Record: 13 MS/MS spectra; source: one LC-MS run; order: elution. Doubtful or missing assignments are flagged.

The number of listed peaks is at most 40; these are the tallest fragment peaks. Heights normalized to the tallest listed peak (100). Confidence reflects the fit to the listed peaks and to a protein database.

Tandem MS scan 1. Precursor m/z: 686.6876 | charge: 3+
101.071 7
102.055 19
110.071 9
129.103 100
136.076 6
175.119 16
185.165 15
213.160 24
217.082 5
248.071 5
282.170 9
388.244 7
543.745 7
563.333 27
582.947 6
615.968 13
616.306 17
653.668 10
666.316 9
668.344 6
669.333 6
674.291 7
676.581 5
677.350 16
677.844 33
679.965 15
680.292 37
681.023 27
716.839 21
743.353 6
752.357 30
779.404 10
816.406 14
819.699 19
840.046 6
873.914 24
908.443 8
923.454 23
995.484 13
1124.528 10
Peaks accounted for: 110.07: immonium H, 136.08: immonium Y, 175.12: y1, 185.17: a2, 213.16: b2, 388.24: y3, 582.95: y17+++, 615.97: y18+++, 616.31: y18+++ isotope, 653.67: y19+++, 666.32: y13++, 716.84: y14++, 743.35: y15-H2O++, 752.36: y15++, 816.41: y16++, 873.91: y17++, 923.45: y18++
Match: VLVDKATGASYNAHGAN(deam)GRR
How sure: moderate
Close rivals: VLVDKATGASYN(deam)AHGANGRR (very weak)
Same sequence; the site is what is uncertain.

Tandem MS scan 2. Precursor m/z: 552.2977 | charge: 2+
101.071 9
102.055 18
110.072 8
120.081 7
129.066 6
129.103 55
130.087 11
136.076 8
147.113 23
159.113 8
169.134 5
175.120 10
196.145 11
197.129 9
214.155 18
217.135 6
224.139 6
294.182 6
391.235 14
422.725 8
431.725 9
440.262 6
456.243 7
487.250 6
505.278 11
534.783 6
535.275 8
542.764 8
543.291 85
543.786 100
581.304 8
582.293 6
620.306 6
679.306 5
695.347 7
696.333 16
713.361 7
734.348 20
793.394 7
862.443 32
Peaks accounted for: 101.07: a1, 120.08: immonium F, 129.10: y1-H2O, 130.09: y1-NH3, 147.11: y1, 214.16: a2, 224.14: b2-H2O, 294.18: y2, 391.24: y3, 431.73: y7++, 505.28: y4, 543.29: p-H2O++, 543.79: p-NH3++, 581.30: b5-H2O, 582.29: b5-NH3, 620.31: y5, 695.35: b6-H2O, 696.33: b6-NH3, 713.36: b6, 734.35: y6, 862.44: y7
Match: QIKNN(deam)NPFK
How sure: strong
Mods: deamidation on N5

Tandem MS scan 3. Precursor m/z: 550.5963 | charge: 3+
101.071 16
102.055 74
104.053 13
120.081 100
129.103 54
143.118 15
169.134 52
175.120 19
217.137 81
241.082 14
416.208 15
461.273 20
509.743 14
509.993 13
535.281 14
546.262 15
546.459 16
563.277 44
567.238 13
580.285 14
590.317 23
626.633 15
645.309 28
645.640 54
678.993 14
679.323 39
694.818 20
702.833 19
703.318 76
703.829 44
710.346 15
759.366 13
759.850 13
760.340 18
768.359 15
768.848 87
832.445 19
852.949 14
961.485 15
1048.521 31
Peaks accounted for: 101.07: immonium Q, 102.06: immonium E, 104.05: immonium M, 129.10: y1-H2O, 217.14: a2, 461.27: y4, 580.29: y10-NH3++, 590.32: y5, 694.82: y12-NH3++, 759.85: y13-H2O++, 760.34: y13-NH3++, 768.85: y13++, 832.45: y7, 961.49: y8, 1048.52: y9
Match: IMDNQSEQ(deam)LEGKEK
How sure: very strong
Mods: deamidation on Q8

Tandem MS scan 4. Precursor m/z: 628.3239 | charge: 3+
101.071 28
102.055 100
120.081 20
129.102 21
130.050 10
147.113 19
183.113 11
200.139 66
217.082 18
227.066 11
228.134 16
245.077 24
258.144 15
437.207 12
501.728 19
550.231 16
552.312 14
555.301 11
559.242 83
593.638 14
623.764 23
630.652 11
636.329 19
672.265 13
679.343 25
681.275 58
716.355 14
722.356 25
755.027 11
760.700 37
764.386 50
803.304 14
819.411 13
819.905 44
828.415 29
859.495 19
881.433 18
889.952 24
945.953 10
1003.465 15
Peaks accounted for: 101.07: immonium Q, 102.06: immonium E, 129.10: y1-H2O, 147.11: y1, 200.14: a2, 228.13: b2, 764.39: y15++, 819.41: y16-H2O++, 819.91: y16-NH3++, 828.42: y16++
Match: NLQGENEGEDKGAIVT(-h2o)VK
How sure: very weak
Close rivals: NLQGENEGED(-h2o)KGAIVTVK (very weak); NLQGENEGE(-h2o)DKGAIVTVK (very weak); NLQGE(-h2o)NEGEDKGAIVTVK (very weak)
Same sequence; the site is what is uncertain.

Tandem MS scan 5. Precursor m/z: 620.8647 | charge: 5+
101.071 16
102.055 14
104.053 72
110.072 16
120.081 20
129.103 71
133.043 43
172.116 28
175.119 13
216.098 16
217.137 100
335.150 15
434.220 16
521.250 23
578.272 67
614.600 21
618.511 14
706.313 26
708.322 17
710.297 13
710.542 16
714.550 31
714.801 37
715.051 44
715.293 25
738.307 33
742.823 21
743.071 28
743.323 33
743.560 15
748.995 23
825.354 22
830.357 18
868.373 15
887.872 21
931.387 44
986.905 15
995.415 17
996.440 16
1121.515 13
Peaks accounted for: 101.07: immonium Q, 102.06: immonium E, 104.05: immonium M, 110.07: immonium H, 120.08: immonium F, 133.04: immonium C(cam), 175.12: y1, 217.14: a2, 708.32: y12++, 825.35: y21+++, 830.36: y14++, 868.37: y8, 887.87: y15++, 931.39: y16++, 986.91: y17-NH3++, 995.42: y17++
Match: MIDEHPNLC(cam)QSDDEC(cam)MKKGSGNFC(cam)AR via the M+1 peak
How sure: strong
Mods: carbamidomethylation on C9, carbamidomethylation on C15 and carbamidomethylation on C24

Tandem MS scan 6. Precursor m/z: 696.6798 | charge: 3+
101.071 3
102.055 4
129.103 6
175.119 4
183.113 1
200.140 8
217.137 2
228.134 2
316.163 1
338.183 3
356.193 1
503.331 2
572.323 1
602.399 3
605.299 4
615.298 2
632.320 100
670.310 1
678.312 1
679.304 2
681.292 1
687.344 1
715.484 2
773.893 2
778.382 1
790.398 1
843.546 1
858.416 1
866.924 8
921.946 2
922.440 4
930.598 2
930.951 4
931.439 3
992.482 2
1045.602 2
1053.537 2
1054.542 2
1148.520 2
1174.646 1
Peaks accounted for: 175.12: y1, 670.31: b6-NH3, 687.34: b6
Match: KMDPKSDAGIFLGYSTNSR via the M+1 peak
How sure: weak
Close rivals: AGVQFDLIYDSIFQRC(cam)R (very weak)
The fragments do not clearly separate these candidates.

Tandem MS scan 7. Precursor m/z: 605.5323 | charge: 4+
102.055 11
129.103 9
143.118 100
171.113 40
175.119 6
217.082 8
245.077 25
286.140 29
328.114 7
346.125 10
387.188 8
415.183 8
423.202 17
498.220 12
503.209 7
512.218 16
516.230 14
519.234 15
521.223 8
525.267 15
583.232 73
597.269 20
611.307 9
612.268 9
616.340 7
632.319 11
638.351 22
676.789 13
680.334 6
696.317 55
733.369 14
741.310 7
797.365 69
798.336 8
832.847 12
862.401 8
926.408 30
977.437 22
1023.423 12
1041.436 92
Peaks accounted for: 102.06: immonium E, 129.10: y1-H2O, 525.27: y5, 612.27: b10++, 638.35: y6, 676.79: b11++, 741.31: b12++, 798.34: b14++, 832.85: b15-H2O++
Match: KQGQHQ(deam)QEEEEEGGSVLSGFSK
How sure: very weak
Close rivals: KQGQHQQ(deam)EEEEEGGSVLSGFSK (very weak); KQ(deam)GQHQQEEEEEGGSVLSGFSK (very weak); KQGQ(deam)HQQEEEEEGGSVLSGFSK (very weak)
Same sequence; the site is what is uncertain.

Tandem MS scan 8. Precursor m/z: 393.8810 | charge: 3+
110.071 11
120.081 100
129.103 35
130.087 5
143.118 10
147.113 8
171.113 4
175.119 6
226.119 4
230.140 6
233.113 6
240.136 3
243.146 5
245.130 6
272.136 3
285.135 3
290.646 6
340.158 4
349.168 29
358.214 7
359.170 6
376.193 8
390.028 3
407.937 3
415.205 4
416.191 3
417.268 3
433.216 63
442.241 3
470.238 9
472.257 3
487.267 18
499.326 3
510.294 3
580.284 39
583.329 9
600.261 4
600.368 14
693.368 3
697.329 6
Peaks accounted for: 120.08: immonium F, 175.12: y1, 226.12: b2-NH3, 243.15: b2, 245.13: int(PF), 272.14: y2-NH3, 290.65: y5++, 358.21: int(PFL), 359.17: y3-NH3, 376.19: y3, 415.21: y4-H2O, 416.19: y4-NH3, 433.22: y4, 470.24: b4-NH3, 472.26: int(NPFL), 487.27: b4, 580.28: y5, 583.33: b5-NH3, 693.37: y6
Match: KNPFLFGSNR
How sure: very strong
Mods: none

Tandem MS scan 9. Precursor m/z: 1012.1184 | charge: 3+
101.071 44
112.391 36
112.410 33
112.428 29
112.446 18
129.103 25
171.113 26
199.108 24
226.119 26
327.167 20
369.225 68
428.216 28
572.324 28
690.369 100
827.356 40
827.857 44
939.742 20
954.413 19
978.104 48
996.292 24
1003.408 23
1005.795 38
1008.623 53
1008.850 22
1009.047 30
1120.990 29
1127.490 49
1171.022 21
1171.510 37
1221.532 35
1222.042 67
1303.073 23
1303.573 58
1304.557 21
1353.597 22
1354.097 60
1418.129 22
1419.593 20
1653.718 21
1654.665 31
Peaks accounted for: 101.07: immonium Q, 129.10: y1-H2O, 171.11: a2, 199.11: b2, 327.17: b3, 428.22: b4, 827.36: y14++, 827.86: y14++ isotope, 1127.49: y10, 1171.02: y20++, 1221.53: y21++, 1222.04: y21++ isotope, 1303.07: y22++, 1303.57: y22++ isotope, 1353.60: y23++, 1354.10: y23++ isotope, 1419.59: y12, 1653.72: y14
Match: TPQTYTTTQVEEPHYEPSNESSYTDK via the M+2 peak
How sure: moderate
Close rivals: TPQTYTTTQ(deam)VEEPHYEPSNESSYTDK via the M+1 peak (very weak)
Deamidation and a 13C precursor both add about 1 Da.

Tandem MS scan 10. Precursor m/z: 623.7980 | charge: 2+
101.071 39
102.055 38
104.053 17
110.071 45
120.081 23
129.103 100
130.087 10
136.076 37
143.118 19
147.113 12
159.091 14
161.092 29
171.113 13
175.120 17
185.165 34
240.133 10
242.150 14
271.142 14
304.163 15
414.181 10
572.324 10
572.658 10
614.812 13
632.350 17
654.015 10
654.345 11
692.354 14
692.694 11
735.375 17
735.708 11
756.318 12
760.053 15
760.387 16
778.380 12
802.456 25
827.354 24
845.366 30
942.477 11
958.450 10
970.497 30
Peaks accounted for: 101.07: immonium Q, 143.12: a2, 161.09: y2, 171.11: b2, 271.14: y3-H2O, 756.32: b8-H2O, 827.35: b9-H2O, 845.37: b9, 958.45: b10
Match: AVDQSDASAIQAA
How sure: strong
Mods: none

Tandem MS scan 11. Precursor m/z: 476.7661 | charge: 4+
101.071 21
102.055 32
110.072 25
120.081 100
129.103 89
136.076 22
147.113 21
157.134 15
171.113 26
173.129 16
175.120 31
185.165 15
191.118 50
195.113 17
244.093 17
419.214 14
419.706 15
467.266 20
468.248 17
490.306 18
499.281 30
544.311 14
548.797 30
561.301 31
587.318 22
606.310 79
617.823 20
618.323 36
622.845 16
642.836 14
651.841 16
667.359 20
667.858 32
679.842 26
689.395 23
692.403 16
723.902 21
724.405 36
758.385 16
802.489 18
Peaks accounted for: 110.07: immonium H, 136.08: immonium Y, 171.11: b2, 175.12: y1, 544.31: y10++, 617.82: y11++, 618.32: y11++ isotope, 667.36: y12++, 667.86: y12++ isotope, 723.90: y13++, 724.41: y13++ isotope
Match: LGADVLVM(ox)GSHGYGLIKR via the M+2 peak
How sure: strong
Mods: oxidation on M8

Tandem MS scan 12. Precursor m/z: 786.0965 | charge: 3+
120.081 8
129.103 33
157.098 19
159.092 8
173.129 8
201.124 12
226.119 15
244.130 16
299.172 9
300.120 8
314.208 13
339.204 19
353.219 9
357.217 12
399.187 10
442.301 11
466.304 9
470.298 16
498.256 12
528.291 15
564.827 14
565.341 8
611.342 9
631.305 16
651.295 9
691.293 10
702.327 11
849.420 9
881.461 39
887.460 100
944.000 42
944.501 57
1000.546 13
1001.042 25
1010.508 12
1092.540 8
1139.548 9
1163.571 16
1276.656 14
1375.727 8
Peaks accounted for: 120.08: immonium F, 129.10: a2, 157.10: b2, 173.13: int(SL-CO), 201.12: int(SL), 226.12: b3-H2O, 244.13: b3, 300.12: int(PSD), 314.21: int(SLL), 339.20: b4-H2O, 357.22: b4, 399.19: int(PSDV), 442.30: a5, 470.30: b5, 498.26: int(PSDVV), 611.34: int(PSDVVI), 631.31: y6, 849.42: y8, 887.46: y17++, 944.00: y18++, 944.50: y18++ isotope, 1000.55: y19++, 1001.04: y19++ isotope, 1092.54: y10, 1163.57: y11, 1276.66: y12, 1375.73: y13
Match: GVSLLLPSDVVIADKFAPDANSK
How sure: strong
Mods: none

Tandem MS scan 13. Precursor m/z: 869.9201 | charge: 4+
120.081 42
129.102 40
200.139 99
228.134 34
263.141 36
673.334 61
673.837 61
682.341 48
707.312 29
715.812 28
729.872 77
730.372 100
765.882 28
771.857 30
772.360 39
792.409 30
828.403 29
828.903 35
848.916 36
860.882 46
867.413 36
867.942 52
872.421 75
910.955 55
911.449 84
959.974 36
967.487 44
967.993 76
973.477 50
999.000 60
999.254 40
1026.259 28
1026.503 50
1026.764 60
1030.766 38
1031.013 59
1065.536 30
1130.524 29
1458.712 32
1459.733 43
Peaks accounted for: none made
Match: unidentified

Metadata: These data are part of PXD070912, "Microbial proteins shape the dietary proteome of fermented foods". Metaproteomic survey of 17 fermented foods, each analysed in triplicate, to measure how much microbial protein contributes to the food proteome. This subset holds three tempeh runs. Sample conditions: material: tempeh; extract: SDS lysate, S-Trap tryptic peptides. Protease for the digest: trypsin. The mass spectrometer used was Orbitrap Exploris 480, with HCD as the fragmentation method.